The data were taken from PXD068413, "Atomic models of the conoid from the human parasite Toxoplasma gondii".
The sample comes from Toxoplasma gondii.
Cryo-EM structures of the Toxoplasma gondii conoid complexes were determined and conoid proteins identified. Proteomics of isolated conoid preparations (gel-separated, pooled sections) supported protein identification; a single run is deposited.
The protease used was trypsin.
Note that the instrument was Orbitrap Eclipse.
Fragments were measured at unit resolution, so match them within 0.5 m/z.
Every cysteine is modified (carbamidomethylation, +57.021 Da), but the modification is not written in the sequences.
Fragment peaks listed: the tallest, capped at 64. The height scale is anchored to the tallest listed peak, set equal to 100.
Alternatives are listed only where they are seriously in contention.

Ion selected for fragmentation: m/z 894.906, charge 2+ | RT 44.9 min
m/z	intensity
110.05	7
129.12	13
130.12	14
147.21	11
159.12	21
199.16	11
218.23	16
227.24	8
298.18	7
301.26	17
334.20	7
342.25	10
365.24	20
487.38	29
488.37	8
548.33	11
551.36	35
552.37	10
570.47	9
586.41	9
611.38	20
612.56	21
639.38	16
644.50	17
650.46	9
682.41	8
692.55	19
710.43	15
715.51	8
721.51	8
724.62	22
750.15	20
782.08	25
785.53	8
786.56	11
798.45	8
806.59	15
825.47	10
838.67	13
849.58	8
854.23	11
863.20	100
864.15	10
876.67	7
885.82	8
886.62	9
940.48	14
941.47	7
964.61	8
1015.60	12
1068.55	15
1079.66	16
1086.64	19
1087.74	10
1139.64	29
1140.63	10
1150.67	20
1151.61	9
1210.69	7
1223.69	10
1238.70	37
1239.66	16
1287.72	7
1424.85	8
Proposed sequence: ILDCHADDQAVWM[Oxidation]AK
Posterior probability: 0.99
Modifications: oxidation on M13
Chemical formula: C76H117N21O25S2
Calculated mass: 1787.7971 Da
Bond coverage: 14 of 14
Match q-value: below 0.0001
Source protein: Uncharacterized protein (TGME49_313380, A0A125YKB4)
Location: 116-130
Organism: Toxoplasma gondii
Neutral mass: 1787.797 Da
Stretches of unproven order: none
Fragment assignments:
y1 147.21
y2 218.23
y3 365.24
y4 551.36
y5 650.46
y6 721.51
y7 849.58
y8 964.61
y9 1079.66
y10 1150.67
y11 1287.72
y11^2+ 644.50
y12^2+ 724.62
y13^2+ 782.08
y14^2+ 838.67
b2 227.24
b3 342.25
b5 639.38
b6 710.43
b7 825.47
b8 940.48
b9 1068.55
b10 1139.64
b10^2+ 570.47
b11 1238.70
b12 1424.85
b13^2+ 786.56
y1-H2O 129.12
y1-NH3 130.12
y12-H2O^2+ 715.51
b6-H2O 692.55
a2 199.16
a5 611.38
a6 682.41
a11 1210.69
parent-H2O^2+ 885.82
imm(H) 110.05
imm(W) 159.12
y4 iso1 552.37
b8 iso1 941.47
b10 iso1 1140.63
y10 iso1 1151.61
b11 iso1 1239.66